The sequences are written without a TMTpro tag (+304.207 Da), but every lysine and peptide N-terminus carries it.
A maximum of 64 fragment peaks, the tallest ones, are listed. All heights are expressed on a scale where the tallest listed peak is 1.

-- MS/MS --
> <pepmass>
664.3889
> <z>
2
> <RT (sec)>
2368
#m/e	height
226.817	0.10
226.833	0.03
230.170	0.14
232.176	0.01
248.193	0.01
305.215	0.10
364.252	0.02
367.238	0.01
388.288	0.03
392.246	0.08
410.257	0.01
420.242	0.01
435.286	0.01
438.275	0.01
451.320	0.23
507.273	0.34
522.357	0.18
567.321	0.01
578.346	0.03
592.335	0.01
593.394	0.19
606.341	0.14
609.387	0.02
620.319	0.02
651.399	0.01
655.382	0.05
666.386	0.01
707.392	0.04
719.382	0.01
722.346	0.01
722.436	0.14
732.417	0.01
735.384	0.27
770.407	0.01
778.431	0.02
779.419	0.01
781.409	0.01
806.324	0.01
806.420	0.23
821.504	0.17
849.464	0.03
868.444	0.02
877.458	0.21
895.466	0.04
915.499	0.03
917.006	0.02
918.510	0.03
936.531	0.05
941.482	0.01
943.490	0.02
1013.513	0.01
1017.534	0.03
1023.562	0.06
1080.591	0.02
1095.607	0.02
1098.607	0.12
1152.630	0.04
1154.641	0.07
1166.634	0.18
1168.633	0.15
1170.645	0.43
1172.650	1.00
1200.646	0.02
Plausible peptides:
  SDVQ[+0.9840]AAK [0.99]
Modifications: deamidation on Q4
Chemical formula: C45[13C]14H100N10[15N]4O19
Monoisotopic mass: 1326.7640 Da
Precursor mass error: -0.6 ppm
Matched intensity: 47%
Observed mass: 1326.763 Da
Residues the ladder does not order: none
Peak assignments: 451.320 is y1+, 522.357 is y2+, 593.394 is y3+, 722.436 is y4+, 821.504 is y5+, 936.531 is y6+, 392.246 is b1+, 507.273 is b2+, 606.341 is b3+, 735.384 is b4+, 806.420 is b5+, 877.458 is b6+, 364.252 is a1+, 578.346 is a3+, 707.392 is a4+, 778.431 is a5+, 849.464 is a6+, 655.382 is precursor-H2O++, 305.215 is tag ion

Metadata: Protease for the digest: trypsin. Run on Orbitrap Fusion Lumos.